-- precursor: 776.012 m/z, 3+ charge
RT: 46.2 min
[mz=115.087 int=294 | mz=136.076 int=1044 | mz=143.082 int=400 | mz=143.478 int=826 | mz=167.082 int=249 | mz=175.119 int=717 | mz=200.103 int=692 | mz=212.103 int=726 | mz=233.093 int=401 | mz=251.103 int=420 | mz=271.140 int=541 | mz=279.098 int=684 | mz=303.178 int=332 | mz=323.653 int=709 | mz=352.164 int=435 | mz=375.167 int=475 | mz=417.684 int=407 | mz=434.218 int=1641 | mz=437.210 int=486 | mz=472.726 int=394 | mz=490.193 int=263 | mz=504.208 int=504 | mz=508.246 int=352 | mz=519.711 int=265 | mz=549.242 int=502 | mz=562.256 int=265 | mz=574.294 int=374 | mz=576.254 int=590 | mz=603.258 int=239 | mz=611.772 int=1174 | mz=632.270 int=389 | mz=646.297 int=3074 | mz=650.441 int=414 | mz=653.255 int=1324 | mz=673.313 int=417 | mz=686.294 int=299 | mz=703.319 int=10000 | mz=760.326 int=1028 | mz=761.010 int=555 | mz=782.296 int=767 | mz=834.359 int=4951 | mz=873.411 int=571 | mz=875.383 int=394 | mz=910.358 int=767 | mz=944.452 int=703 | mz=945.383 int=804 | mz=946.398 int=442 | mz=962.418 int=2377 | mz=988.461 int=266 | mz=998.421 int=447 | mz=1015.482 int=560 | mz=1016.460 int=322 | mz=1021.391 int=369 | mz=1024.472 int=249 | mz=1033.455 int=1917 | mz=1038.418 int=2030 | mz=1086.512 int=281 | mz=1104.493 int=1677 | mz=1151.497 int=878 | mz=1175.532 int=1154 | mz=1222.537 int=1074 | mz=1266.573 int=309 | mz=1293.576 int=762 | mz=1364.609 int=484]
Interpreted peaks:
- 175.119: y1 +R
- 303.178: y2 +Q
- 434.218: y3 +M
- 549.242: y4 +D
- 646.297: y5 +P
- 323.653: y5^2+
- 703.319: y6 +G
- 352.164: y6^2+
- 834.359: y7 +M
- 417.684: y7^2+
- 962.418: y8 +Q
- 1033.455: y9 +A
- 1104.493: y10 +A
- 1175.532: y11 +A
- 1024.472: y18^2+
- 279.098: b2 +YD
- 490.193: b4 +PN
- 653.255: b5 +Y
- 782.296: b6 +E
- 910.358: b7 +Q
- 1038.418: b8 +Q
- 1151.497: b9 +L
- 1222.537: b10 +A
- 1293.576: b11 +A
- 1364.609: b12 +A
- 686.294: y6-17
- 945.383: y8-17
- 1021.391: b8-17
- 251.103: a2
- 115.087: int. AA-28
- 143.082: int. AA
- 200.103: int. AQ
- 212.103: int. PN
- 271.140: int. AAQ
- 375.167: int. PNY
- 504.208: int. PNYE
- 632.270: int. PNYEQ
- 760.326: int. PNYEQQ
- 136.076: Imm-Y
Rank 1: YDPNYEQQLAAAQMGPDMQR - very high
Mods: none
Formula: C98H148N28O34S2
Monoisotopic mass: 2325.0154 Da
Matched intensity: 81%
Cleavages seen: 17 of 19
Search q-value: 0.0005
Protein: Condensin complex subunit dpy-26 (dpy-26, G5EGE9)
Protein positions: 938-957

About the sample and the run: This one is from Caenorhabditis elegans. The sample: treatment: BS3 cross-linking; dose: 0.5 mM BS3; extract: in-gel trypsin digest of cross-linked bands. Proteolytic enzyme: trypsin. Mass spectrometer used: Orbitrap Ascend.